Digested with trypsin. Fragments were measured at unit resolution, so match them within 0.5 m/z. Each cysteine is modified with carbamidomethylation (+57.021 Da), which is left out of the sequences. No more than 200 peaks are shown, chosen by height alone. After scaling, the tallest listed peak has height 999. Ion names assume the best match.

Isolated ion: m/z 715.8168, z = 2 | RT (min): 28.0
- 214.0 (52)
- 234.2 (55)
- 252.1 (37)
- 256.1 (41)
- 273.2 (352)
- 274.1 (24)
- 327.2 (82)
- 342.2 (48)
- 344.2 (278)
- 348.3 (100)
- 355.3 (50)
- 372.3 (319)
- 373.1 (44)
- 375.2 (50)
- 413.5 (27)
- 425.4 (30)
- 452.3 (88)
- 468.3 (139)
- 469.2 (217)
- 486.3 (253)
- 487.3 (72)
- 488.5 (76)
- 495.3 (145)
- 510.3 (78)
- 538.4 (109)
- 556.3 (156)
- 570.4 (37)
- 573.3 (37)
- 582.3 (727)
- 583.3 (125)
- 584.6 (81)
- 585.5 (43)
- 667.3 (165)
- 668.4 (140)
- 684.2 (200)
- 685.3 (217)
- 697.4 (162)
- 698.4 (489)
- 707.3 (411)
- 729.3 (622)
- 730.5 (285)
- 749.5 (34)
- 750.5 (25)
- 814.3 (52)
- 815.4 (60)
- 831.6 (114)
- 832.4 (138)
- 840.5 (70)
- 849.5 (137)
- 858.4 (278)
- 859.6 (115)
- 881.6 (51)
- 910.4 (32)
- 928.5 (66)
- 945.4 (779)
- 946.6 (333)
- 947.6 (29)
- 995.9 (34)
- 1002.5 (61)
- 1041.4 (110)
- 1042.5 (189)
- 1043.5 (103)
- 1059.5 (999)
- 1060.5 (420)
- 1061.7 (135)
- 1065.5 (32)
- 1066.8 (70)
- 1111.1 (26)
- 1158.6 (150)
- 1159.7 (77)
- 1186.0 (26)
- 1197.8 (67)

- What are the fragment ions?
  1059.5 -> y9 | 945.4 -> y8 | 582.3 -> y5 | 729.3 -> y6 | 1060.5 -> y9 13C | 707.3 -> precursor-18^2+ | 273.2 -> b3 | 946.6 -> y8 13C | 372.3 -> b4 | 730.5 -> y6 13C | 344.2 -> a4 | 858.4 -> y7 | 486.3 -> b5 | 469.2 -> b5-17 | 685.3 -> b7-17 | 1042.5 -> y9-17 | 556.3 -> b6-17 | 1158.6 -> y10 | 495.3 -> y4 | 468.3 -> b5-18 | 832.4 -> b8-17 | 849.5 -> b8 | 583.3 -> y5 13C | 859.6 -> y7 13C | 1041.4 -> y9-18 | 1043.5 -> y9-17 13C | 348.3 -> y3 | 1159.7 -> y10 13C | 487.3 -> b5 13C | 840.5 -> y7-18 | 234.2 -> y2 | 355.3 -> b4-17 | 373.1 -> b4 13C | 256.1 -> b3-17 | 573.3 -> b6 | 1065.5 -> b10-18

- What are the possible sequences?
  TGNVNSEFSM[+15.9949]NSK
Estimated probability: 99%

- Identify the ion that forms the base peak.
  The signal at m/z 1059.5 is annotated y9: the last 9 residues (NSEFSMNSK), charge 1+.

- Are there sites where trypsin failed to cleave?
  Zero missed sites.

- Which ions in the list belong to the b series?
  b3, b4, b5, b6 and b8.

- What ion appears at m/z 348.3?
  The annotation at m/z 348.3 is y3, which stands for the last 3 residues (NSK), charge 1+.